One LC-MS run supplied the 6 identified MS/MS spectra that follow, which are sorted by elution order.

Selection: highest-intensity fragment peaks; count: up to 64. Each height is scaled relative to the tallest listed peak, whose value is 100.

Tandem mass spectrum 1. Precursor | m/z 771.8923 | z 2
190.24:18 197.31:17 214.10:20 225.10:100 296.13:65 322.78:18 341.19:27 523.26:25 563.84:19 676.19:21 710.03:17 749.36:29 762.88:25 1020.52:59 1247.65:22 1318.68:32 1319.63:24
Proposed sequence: SHANIGTIGHVDHGK (very likely, 90%)
Modifications: none | Chemical formula: C65H103N23O21 | Mass error: +0.1 ppm | Protein's organism: Bacillus atrophaeus | Neutral mass: 1541.770 Da
Peak assignments: 225.10: b2, 296.13: b3, 341.19: y3, 523.26: b5, 749.36: y7, 762.88: precursor-H2O++, 1020.52: y10, 1247.65: y12, 1318.68: y13

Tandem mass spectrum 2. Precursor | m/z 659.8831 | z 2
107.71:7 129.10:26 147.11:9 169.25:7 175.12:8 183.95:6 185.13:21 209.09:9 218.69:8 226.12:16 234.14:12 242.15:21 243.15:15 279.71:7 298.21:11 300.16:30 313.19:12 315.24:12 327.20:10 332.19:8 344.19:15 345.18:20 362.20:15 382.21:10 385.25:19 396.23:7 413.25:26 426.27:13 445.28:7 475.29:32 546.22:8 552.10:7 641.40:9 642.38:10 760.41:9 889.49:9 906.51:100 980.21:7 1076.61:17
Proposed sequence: NKGIPHQVLNAK (near certain, 99%)
Modifications: none | Chemical formula: C58H99N19O16 | Mass error: -0.1 ppm | Protein's organism: Bacillus atrophaeus | Neutral mass: 1317.752 Da
Peak assignments: 129.10: y1-H2O, 147.11: y1, 226.12: b2-NH3, 243.15: b2, 300.16: b3, 327.20: int VLN, 332.19: y3, 385.25: a4, 396.23: b4-NH3, 413.25: b4, 445.28: y4, 889.49: y8-NH3, 906.51: y8, 1076.61: y10

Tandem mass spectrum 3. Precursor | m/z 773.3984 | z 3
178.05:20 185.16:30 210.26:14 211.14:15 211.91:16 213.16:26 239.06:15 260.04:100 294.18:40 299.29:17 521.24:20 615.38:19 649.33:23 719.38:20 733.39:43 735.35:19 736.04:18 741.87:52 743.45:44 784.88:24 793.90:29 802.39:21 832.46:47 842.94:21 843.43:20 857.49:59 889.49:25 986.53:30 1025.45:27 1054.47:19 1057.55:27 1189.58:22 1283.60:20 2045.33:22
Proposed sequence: IPYM(+15.99)LVVGDQEAENGAVNVRK (very likely, 90%)
Modifications: oxidation on M4 | Chemical formula: C100H164N28O33S | Mass error: -0.1 ppm | Protein's organism: Bacillus atrophaeus | Neutral mass: 2317.173 Da
Peak assignments: 211.14: b2, 521.24: b4, 615.38: y5, 649.33: y12-NH3++, 719.38: int PYM(+15.99)LVV, 733.39: b6, 735.35: y14-NH3++, 743.45: y7, 784.88: y15-NH3++, 832.46: b7, 842.94: y16++, 857.49: y8, 889.49: b8, 986.53: y9, 1057.55: y10

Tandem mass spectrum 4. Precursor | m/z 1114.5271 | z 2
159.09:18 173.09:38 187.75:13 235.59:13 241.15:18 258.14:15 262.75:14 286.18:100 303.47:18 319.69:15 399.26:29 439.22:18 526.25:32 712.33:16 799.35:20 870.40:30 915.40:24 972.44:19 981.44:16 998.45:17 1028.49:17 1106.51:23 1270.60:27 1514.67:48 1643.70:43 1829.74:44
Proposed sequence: TALLWEDESGKQASWSYEK (near certain, 99%)
Modifications: none | Chemical formula: C100H146N24O34 | Mass error: -1.7 ppm | Protein's organism: Bacillus atrophaeus | Neutral mass: 2227.040 Da
Peak assignments: 159.09: W immonium, 173.09: b2, 258.14: y2-H2O, 286.18: b3, 399.26: b4, 439.22: y3, 526.25: y4, 712.33: y5, 799.35: y6, 870.40: y7, 915.40: y15++, 981.44: y8-NH3, 998.45: y8, 1028.49: y17++, 1270.60: y11, 1514.67: y13, 1643.70: y14

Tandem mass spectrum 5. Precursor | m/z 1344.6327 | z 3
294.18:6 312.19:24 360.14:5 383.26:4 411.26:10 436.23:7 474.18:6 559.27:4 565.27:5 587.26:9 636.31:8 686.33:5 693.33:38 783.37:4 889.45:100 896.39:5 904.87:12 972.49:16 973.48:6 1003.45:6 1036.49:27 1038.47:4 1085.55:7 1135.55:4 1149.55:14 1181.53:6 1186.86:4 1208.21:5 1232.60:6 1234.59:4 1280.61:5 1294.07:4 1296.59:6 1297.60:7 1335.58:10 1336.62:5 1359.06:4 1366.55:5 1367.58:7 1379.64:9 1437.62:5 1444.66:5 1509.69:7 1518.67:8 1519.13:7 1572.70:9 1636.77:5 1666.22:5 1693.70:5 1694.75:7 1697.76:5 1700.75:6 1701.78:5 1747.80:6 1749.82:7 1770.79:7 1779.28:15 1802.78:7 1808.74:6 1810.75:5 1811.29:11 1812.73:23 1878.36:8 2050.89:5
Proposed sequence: TLPVPMMNIVNGGEHADNNVDIQEFM(+15.99)IM(+15.99)PVGAENFR (very likely, 85%)
Modifications: oxidation on M26 and oxidation on M28 | Chemical formula: C173H271N47O56S4 | Mass error: +1.9 ppm | Protein's organism: Bacillus atrophaeus | Neutral mass: 4030.876 Da
Peak assignments: 294.18: b3-H2O, 312.19: b3, 360.14: int PMM, 383.26: a4, 411.26: b4, 436.23: y3, 474.18: int PMMN, 565.27: y4, 587.26: int PMMNI, 636.31: y5, 686.33: int PMMNIV, 693.33: y6, 889.45: y8, 1036.49: y9, 1149.55: y10, 1232.60: y11-CH4SO, 1296.59: y11, 1297.60: y11 isotope, 1509.69: y27-NH3++, 1572.70: y13, 1636.77: y14-CH4SO, 1700.75: y14, 1802.78: y32-NH3++, 1811.29: y32++

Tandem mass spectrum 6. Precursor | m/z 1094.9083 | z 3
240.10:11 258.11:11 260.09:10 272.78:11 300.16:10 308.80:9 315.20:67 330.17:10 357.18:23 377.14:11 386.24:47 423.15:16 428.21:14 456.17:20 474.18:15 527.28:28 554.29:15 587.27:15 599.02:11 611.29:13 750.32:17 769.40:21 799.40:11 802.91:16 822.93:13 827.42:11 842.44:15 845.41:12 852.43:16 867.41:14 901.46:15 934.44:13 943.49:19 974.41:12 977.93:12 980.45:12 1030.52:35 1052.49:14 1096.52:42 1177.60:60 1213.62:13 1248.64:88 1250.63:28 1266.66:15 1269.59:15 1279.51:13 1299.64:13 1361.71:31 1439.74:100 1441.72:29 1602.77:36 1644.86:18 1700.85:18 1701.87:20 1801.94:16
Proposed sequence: AVEQVELTGLNDVLTGPNAIAFSTEDVIAPAK (very likely, 90%)
Modifications: none | Chemical formula: C145H236N36O50 | Mass error: -0.0 ppm | Protein's organism: Bacillus atrophaeus | Neutral mass: 3281.703 Da
Peak assignments: 240.10: int EQ-H2O, 258.11: int EQ, 300.16: b3, 315.20: y3, 357.18: int VEQ, 386.24: y4, 428.21: b4, 527.28: b5, 769.40: b7, 842.44: y17-NH3++, 852.43: b8-H2O, 901.46: y18++, 943.49: y9, 1030.52: y10, 1177.60: y11, 1248.64: y12, 1361.71: y13, 1700.85: y17, 1701.87: y17 isotope, 1801.94: y18

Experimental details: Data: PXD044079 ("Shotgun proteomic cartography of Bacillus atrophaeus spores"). Sample from Bacillus atrophaeus ATCC 9372. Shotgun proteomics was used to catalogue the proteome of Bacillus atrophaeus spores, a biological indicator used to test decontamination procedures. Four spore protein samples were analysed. Sample details: strain: ATCC 9372; material: spores; extract: SDS-PAGE single band, trypsin digest. Enzyme: trypsin. Acquisition instrument: Q Exactive HF.